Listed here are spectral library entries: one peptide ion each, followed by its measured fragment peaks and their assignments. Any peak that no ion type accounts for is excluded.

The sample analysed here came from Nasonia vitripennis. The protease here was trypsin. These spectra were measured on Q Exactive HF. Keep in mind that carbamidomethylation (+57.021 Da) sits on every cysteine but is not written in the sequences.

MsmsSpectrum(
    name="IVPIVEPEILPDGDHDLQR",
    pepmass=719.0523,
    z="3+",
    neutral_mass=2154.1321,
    mz=[175.118, 183.149, 185.165, 199.108, 201.122, 211.144, 213.159, 215.139, 227.102, 229.117, 243.134, 310.212, 334.676, 340.187, 416.259, 420.701, 439.255, 453.270, 455.213, 469.226, 526.741, 531.285, 583.289, 639.820, 648.334, 648.670, 665.349, 668.348, 752.871, 808.387, 817.387, 817.888, 840.393, 866.930, 955.421, 1035.463, 1052.473, 1165.561, 1278.645, 1279.640, 1504.741],
    intensity=[86, 601, 303, 23, 49, 480, 122, 38, 167, 68, 46, 214, 23, 271, 76, 82, 301, 142, 20, 22, 308, 53, 89, 43, 87, 121, 149, 120, 543, 100, 45, 53, 158, 91, 59, 24, 1000, 218, 20, 26, 165],
    ann=["y1", "internal PI-CO", "a2", "internal EP-CO", "internal VE-CO", "internal PI", "b2", "internal EI-CO", "internal EP", "internal VE", "internal EI", "b3", "y5++", "internal PEI", "y3", "y7++", "internal PIVE", "internal PEIL", "internal VEPE", "internal EPEI", "y9++", "y4", "y10++", "y11++", "y17+++", "y17+++ isotope", "internal PIVEPE", "y5", "y13++", "y14-H2O++", "y14++", "y14++ isotope", "y7", "y15++", "y8", "y9-NH3", "y9", "y10", "y11", "y11 isotope", "y13"]
)
Estimated confidence: secure

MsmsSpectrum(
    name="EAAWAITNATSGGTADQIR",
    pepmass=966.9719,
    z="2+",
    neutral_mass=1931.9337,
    mz=[159.091, 175.118, 201.087, 258.122, 272.124, 288.202, 329.158, 400.196, 416.261, 430.208, 440.191, 458.202, 501.245, 511.228, 529.239, 531.285, 602.329, 614.327, 642.326, 760.393, 817.418, 904.444, 928.449, 1005.492, 1059.500, 1076.529, 1173.559, 1190.571, 1273.619, 1274.604, 1291.620, 1387.673, 1404.701, 1475.737],
    intensity=[276, 236, 79, 131, 209, 83, 132, 113, 197, 97, 164, 147, 118, 154, 337, 64, 102, 59, 140, 106, 255, 355, 78, 550, 60, 316, 61, 428, 82, 110, 1000, 90, 432, 364],
    ann=["Imm-W", "y1", "b2", "internal AW", "b3", "y2", "internal AAW", "internal AAWA", "y3", "a4", "b4-H2O", "b4", "a5", "b5-H2O", "b5", "y4", "y5", "a6", "b6", "y7", "y8", "y9", "b9", "y10", "y11-NH3", "y11", "b12", "y12", "y13-H2O", "y13-NH3", "y13", "y14-NH3", "y14", "y15"]
)
Estimated confidence: secure